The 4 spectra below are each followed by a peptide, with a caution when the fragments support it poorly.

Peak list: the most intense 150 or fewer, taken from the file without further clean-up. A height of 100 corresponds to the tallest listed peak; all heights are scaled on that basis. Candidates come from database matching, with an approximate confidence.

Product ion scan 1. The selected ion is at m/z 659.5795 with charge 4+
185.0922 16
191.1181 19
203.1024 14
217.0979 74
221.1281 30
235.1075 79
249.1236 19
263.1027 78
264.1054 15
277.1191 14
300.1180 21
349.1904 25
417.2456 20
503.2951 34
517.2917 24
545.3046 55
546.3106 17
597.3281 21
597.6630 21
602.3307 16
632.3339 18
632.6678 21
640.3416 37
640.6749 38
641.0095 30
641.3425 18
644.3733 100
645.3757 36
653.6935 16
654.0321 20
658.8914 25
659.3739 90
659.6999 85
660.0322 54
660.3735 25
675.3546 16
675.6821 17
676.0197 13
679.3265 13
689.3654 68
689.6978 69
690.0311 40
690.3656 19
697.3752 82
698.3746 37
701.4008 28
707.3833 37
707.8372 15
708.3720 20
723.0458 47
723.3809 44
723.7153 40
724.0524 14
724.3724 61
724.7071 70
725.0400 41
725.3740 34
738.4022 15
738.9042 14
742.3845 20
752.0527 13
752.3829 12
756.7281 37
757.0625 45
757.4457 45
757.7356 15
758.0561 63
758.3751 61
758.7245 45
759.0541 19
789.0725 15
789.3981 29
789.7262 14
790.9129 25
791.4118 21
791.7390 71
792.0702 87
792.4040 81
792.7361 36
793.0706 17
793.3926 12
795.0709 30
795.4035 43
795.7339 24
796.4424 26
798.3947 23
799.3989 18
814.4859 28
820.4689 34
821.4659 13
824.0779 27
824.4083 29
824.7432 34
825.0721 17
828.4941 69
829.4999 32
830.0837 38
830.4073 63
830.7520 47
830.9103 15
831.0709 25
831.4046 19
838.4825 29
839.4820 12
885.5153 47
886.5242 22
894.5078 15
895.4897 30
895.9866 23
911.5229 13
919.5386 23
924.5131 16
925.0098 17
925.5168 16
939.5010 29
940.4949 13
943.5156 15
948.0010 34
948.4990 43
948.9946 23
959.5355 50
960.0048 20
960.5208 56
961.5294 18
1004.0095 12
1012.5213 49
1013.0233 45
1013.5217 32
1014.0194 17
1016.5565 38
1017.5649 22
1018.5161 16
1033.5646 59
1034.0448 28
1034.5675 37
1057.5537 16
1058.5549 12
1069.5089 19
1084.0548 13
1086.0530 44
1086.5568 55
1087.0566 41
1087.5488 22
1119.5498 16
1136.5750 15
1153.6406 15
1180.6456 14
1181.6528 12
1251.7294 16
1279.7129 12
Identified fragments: 417.25 y3 +LER, 545.30 y4 +Q, 644.37 y5 +V, 828.49 y7 +AL, 959.54 y8 +M, 742.38 y12++, 790.91 y13++ +P, 948.00 y16++ +SAR, 632.33 y16+++, 1012.52 y17++ +E, 675.35 y17+++, 1086.05 y18++ +F, 724.37 y18+++, 1136.58 y19++ +T, 758.06 y19+++, 791.74 y20+++ +T, 830.08 y21+++ +D, 263.10 b2 +FD, 1004.01 y17-NH3++, 235.11 a2, 264.11 b2 isotope, 546.31 y4 isotope, 632.67 y16+++ isotope, 645.38 y5 isotope, 724.71 y18+++ isotope, 725.04 y18+++ 2nd isotope, 725.37 y18+++ 3rd isotope, 791.41 y13++ isotope, 792.07 y20+++ isotope, 792.40 y20+++ 2nd isotope, 792.74 y20+++ 3rd isotope, 829.50 y7 isotope, 948.50 y16++ isotope, 948.99 y16++ 2nd isotope, 1013.02 y17++ isotope, 1013.52 y17++ 2nd isotope, 1014.02 y17++ 3rd isotope, 1086.56 y18++ isotope, 1087.06 y18++ 2nd isotope, 1087.55 y18++ 3rd isotope
Candidates, best first: {"FDTTFESARPTQTH[Carbamidomethyl]MALVQLER": 0.55, "FDTTFESARPTQTHM[Carbamidomethyl]ALVQLER": 0.15, "something else": 0.30}

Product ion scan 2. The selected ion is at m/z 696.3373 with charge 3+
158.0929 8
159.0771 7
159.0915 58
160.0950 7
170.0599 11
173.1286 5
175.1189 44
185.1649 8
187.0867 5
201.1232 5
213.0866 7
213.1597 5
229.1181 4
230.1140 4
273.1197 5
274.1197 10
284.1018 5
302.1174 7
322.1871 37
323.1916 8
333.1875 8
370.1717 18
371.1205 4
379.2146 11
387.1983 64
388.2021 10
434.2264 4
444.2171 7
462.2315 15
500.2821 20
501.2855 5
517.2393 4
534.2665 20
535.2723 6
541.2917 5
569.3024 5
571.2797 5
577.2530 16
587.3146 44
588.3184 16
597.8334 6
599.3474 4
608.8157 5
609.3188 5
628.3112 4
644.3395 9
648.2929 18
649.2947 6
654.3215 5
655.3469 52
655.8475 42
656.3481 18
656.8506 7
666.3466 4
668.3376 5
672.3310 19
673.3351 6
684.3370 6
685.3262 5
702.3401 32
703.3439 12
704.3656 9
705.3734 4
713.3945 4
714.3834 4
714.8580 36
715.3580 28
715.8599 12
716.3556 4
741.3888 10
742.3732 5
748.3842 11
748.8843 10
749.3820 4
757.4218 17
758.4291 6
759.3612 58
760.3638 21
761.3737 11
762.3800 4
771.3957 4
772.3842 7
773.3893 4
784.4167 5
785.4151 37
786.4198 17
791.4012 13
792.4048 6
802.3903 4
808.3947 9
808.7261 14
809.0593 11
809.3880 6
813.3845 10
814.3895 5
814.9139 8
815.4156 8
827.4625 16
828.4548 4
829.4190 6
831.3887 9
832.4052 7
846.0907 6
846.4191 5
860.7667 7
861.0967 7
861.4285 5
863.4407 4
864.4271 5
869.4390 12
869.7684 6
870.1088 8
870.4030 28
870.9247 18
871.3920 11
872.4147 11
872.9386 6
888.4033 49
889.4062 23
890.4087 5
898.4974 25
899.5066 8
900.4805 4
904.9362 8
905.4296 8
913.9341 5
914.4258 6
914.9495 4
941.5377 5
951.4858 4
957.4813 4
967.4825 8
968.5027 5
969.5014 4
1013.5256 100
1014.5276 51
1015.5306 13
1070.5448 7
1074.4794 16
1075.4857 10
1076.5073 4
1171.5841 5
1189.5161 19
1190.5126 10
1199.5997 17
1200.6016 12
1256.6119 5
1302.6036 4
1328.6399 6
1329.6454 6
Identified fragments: 175.12 y1 +R, 387.20 y3 +PD, 500.28 y4 +L, 587.31 y5 +S, 759.36 y6 +D[Carbamidomethyl], 888.40 y7 +E, 1074.48 y8 +W, 1189.52 y9 +D, 1302.60 y10 +L, 571.28 b5, 672.33 b6 +T, 785.42 b7 +I, 898.50 b8 +L, 1013.53 b9 +D, 1199.60 b10 +W, 1328.64 b11 +E, 158.09 y1-NH3, 273.12 y2-NH3, 370.17 y3-NH3, 569.30 y5-H2O, 654.32 b6-H2O, 159.08 a2, 644.34 a6, 757.42 a7, 173.13 int. SL-CO, 201.12 int. SL, 213.09 int. PD, 229.12 int. LD, 159.09 Imm-W, 160.10 Imm-W isotope, 388.20 y3 isotope, 501.29 y4 isotope, 588.32 y5 isotope, 673.34 b6 isotope, 758.43 a7 isotope, 760.36 y6 isotope, 761.37 y6 2nd isotope, 762.38 y6 3rd isotope, 786.42 b7 isotope, 889.41 y7 isotope, 890.41 y7 2nd isotope, 899.51 b8 isotope, 1014.53 b9 isotope, 1015.53 b9 2nd isotope, 1075.49 y8 isotope, 1190.51 y9 isotope, 1200.60 b10 isotope, 1329.65 b11 isotope
Candidates, best first: {"GELRDTILDWED[Carbamidomethyl]SLPDR": 0.40, "GELRDTILDWE[Carbamidomethyl]DSLPDR": 0.30, "something else": 0.30}

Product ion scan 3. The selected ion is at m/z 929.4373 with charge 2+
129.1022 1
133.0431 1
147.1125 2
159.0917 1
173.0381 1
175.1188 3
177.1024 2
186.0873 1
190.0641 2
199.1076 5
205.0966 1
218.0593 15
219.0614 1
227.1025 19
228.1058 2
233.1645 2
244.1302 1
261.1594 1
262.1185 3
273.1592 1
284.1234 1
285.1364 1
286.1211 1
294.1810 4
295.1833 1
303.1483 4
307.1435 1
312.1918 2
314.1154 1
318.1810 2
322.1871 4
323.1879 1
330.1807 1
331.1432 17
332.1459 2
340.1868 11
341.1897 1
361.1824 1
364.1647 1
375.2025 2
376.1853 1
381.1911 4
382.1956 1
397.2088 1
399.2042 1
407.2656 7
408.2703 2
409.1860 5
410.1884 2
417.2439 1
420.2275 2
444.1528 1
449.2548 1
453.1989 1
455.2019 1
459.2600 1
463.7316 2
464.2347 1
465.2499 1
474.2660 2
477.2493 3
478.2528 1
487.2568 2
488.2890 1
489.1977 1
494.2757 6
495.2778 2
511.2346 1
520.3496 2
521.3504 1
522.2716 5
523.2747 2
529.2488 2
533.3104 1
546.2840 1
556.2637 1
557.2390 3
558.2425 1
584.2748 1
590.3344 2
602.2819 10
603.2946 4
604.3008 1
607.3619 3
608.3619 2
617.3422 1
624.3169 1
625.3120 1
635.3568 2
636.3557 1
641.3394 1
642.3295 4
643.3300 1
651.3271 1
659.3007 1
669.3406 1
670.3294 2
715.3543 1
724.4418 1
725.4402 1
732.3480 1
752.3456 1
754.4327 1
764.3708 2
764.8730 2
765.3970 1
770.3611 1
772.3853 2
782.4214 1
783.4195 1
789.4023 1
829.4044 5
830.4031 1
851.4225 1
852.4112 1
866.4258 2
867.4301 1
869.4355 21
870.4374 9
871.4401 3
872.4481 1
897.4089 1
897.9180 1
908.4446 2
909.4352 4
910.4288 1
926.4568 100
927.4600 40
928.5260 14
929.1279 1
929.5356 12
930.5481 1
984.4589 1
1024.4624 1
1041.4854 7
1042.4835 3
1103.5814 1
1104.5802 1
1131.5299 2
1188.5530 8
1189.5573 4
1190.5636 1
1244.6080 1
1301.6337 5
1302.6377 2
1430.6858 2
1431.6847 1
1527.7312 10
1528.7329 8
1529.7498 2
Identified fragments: 175.12 y1 +R, 361.18 y2 +E[Carbamidomethyl], 474.27 y3 +L, 732.35 y5 +EE, 829.40 y6 +P, 926.46 y7 +P, 463.73 y7++, 1041.49 y8 +D, 1188.55 y9 +F, 1301.63 y10 +I, 651.33 y10++, 1430.69 y11 +E, 1527.73 y12 +P, 764.37 y12++, 218.06 b2 +C[Carbamidomethyl]G, 331.14 b3 +L, 557.24 b5 +PE, 908.44 y7-H2O, 909.44 y7-NH3, 1024.46 y8-NH3, 133.04 a1, 190.06 a2, 303.15 a3, 199.11 int. PE-CO, 227.10 int. PE, 233.16 int. IF-CO, 261.16 int. IF, 340.19 int. LPE, 376.19 int. IFD, 397.21 int. GLPE, 453.20 int. PPEE, 487.26 int. PEIF, 558.24 int. EELE[Carbamidomethyl], 602.28 int. PEIFD, 752.35 int. PPEELE[Carbamidomethyl], 219.06 b2 isotope, 228.11 int. PE isotope, 332.15 b3 isotope, 341.19 int. LPE isotope, 464.23 y7++ isotope, 764.87 y12++ isotope, 830.40 y6 isotope, 927.46 y7 isotope, 1042.48 y8 isotope, 1189.56 y9 isotope, 1190.56 y9 2nd isotope, 1302.64 y10 isotope, 1431.68 y11 isotope, 1528.73 y12 isotope
Candidates, best first: {"C[Carbamidomethyl]GLPEIFDPPEELE[Carbamidomethyl]R": 0.50, "C[Carbamidomethyl]GLPEIFDPPE[Carbamidomethyl]ELER": 0.20, "something else": 0.30}

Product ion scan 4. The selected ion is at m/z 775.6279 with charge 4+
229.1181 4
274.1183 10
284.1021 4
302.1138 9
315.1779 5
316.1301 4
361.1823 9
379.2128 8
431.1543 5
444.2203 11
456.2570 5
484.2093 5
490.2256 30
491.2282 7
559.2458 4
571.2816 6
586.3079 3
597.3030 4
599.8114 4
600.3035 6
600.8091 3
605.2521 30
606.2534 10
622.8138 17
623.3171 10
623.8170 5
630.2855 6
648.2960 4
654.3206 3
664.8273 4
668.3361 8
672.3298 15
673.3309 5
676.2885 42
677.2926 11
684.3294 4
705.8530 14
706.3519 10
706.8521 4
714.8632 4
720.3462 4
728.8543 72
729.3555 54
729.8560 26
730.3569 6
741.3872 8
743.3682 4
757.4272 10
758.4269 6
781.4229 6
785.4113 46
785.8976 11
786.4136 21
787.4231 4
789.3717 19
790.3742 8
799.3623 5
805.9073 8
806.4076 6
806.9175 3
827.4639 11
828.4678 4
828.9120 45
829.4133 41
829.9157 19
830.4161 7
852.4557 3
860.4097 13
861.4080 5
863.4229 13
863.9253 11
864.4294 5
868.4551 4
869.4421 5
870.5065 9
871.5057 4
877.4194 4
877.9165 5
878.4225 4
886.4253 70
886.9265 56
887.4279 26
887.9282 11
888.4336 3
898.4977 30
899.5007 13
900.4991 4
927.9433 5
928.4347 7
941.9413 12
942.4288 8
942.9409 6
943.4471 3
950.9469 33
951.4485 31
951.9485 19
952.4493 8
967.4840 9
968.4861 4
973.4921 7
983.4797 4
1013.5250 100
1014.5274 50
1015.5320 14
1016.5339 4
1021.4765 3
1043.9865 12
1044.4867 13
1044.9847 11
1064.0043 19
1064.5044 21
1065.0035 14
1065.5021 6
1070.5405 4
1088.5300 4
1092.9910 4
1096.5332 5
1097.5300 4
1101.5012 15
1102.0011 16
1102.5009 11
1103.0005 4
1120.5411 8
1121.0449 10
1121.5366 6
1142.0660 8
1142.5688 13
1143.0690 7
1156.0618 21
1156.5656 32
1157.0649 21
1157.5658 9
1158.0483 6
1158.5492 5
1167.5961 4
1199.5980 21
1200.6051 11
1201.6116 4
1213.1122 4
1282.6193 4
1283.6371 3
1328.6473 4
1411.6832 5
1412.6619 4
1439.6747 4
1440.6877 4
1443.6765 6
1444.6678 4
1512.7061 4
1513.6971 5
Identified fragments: 361.18 y3 +AS[Formyl]R, 490.23 y4 +E, 605.25 y5 +D, 676.29 y6 +A, 789.37 y7 +L, 860.41 y8 +A, 973.49 y9 +L, 1088.53 y10 +D, 622.81 y11++ +R, 728.85 y13++ +PD, 828.91 y15++ +SL, 886.43 y16++ +D, 950.95 y17++ +E, 1043.99 y18++ +W, 1101.50 y19++ +D, 1158.05 y20++ +L, 456.26 b4, 571.28 b5 +D, 672.33 b6 +T, 785.41 b7 +I, 898.50 b8 +L, 1013.53 b9 +D, 1199.60 b10 +W, 600.30 b10++, 1328.65 b11 +E, 664.83 b11++, 1443.68 b12 +D, 928.43 b16++, 1064.00 b18++ +RD, 1120.54 b19++ +L, 1156.06 b20++ +A, 1439.67 y13-NH3, 720.35 y13-NH3++, 877.42 y16-H2O++, 877.92 y16-NH3++, 941.94 y17-H2O++, 942.43 y17-NH3++, 1092.99 y19-NH3++, 654.32 b6-H2O, 1512.71 b13-H2O, 870.51 a8, 229.12 int. LD, 274.12 int. DW-CO, 302.11 int. DW, 316.13 int. WE, 431.15 int. DWE, 668.34 int. PDRDLA, 491.23 y4 isotope, 600.81 b10++ isotope, 606.25 y5 isotope, 623.32 y11++ isotope, 623.82 y11++ 2nd isotope, 673.33 b6 isotope, 677.29 y6 isotope, 729.36 y13++ isotope, 729.86 y13++ 2nd isotope, 730.36 y13++ 3rd isotope, 786.41 b7 isotope, 787.42 b7 2nd isotope, 790.37 y7 isotope, 829.41 y15++ isotope, 829.92 y15++ 2nd isotope, 830.42 y15++ 3rd isotope, 861.41 y8 isotope, 871.51 a8 isotope, 878.42 y16-NH3++ isotope, 886.93 y16++ isotope, 887.43 y16++ 2nd isotope, 887.93 y16++ 3rd isotope, 899.50 b8 isotope, 900.50 b8 2nd isotope, 951.45 y17++ isotope, 951.95 y17++ 2nd isotope, 952.45 y17++ 3rd isotope, 1014.53 b9 isotope, 1015.53 b9 2nd isotope, 1016.53 b9 3rd isotope, 1044.49 y18++ isotope, 1044.98 y18++ 2nd isotope, 1064.50 b18++ isotope, 1065.00 b18++ 2nd isotope, 1065.50 b18++ 3rd isotope, 1102.00 y19++ isotope, 1102.50 y19++ 2nd isotope, 1103.00 y19++ 3rd isotope, 1121.04 b19++ isotope, 1156.57 b20++ isotope, 1157.06 b20++ 2nd isotope, 1157.57 b20++ 3rd isotope, 1158.55 y20++ isotope, 1200.61 b10 isotope, 1201.61 b10 2nd isotope, 1440.69 y13-NH3 isotope, 1444.67 b12 isotope, 1513.70 b13-H2O isotope
Candidates, best first: {"GELRDTILDWEDSLPDRDLALADEAS[Formyl]R": 0.85, "something else": 0.15}
PTMs: formylation on S26 | Bonds covered: 19 of 26

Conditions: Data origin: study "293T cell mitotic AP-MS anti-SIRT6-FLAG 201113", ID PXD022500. Sample: Homo sapiens. The sample: strain: HEK293T; material: cells; treatment: paclitaxel (mitotic arrest); time: mitosis; medium: DMEM with 10% fetal bovine serum; extract: anti-FLAG immunoprecipitation, in-gel digest. Peptides were generated by digestion with trypsin. These are HCD spectra acquired on Q Exactive HF.